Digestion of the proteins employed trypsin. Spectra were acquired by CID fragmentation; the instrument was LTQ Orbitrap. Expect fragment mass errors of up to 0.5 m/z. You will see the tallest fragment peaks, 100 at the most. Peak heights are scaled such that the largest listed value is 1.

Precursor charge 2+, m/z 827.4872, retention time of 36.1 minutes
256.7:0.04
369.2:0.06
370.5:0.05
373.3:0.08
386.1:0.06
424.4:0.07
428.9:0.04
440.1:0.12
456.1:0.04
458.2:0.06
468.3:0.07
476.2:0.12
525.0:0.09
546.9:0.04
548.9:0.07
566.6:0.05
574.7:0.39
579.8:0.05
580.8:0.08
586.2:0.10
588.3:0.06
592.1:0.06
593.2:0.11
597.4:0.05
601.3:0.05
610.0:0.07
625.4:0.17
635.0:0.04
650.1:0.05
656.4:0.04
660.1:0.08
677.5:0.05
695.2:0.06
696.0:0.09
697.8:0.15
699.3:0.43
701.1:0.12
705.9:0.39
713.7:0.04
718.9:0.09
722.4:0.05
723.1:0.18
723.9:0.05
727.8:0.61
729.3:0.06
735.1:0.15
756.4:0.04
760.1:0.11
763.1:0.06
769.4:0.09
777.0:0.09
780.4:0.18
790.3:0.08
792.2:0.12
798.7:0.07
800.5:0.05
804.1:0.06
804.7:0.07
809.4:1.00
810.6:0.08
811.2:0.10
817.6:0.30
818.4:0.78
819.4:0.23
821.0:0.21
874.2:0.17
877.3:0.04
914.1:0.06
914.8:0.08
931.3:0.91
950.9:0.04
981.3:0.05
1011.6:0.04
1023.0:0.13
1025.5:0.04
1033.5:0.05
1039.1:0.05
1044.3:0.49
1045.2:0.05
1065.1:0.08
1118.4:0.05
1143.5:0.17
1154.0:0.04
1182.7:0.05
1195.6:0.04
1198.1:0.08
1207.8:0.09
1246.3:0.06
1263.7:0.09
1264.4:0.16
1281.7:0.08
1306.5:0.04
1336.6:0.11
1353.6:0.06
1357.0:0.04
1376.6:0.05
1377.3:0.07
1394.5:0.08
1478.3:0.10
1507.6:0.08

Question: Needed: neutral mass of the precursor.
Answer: Result 1652.960 Da; calc: (m/z − 1.00728) × 2.

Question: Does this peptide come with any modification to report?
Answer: No modifications to list.

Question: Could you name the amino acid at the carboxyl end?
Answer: Lysine (K).

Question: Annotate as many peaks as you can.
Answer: 586.2 (y5) | 760.1 (y7 +SS) | 874.2 (y8 +N) | 931.3 (y9 +G) | 1044.3 (y10 +L) | 1143.5 (y11 +V) | 727.8 (y14 2+ +PLT) | 610.0 (b6) | 723.1 (b7 +L) | 780.4 (b8 +G) | 981.3 (b10 +NS) | 1394.5 (b14) | 592.1 (b6-H2O) | 593.2 (b6-NH3) | 877.3 (b9-NH3) | 1264.4 (b13-NH3) | 1376.6 (b14-H2O) | 695.2 (a7) | 818.4 (precursor-H2O 2+) | 1045.2 (y10 isotope)

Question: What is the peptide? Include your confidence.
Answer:
1. QAPLTVLGNSSNVIIK	99%

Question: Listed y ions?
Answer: y5, y7, y8, y9, y10, y11 and y14.

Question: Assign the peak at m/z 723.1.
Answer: m/z: 723.1 | Ion: b7 | Description: the first 7 residues (QAPLTVL), charge 1+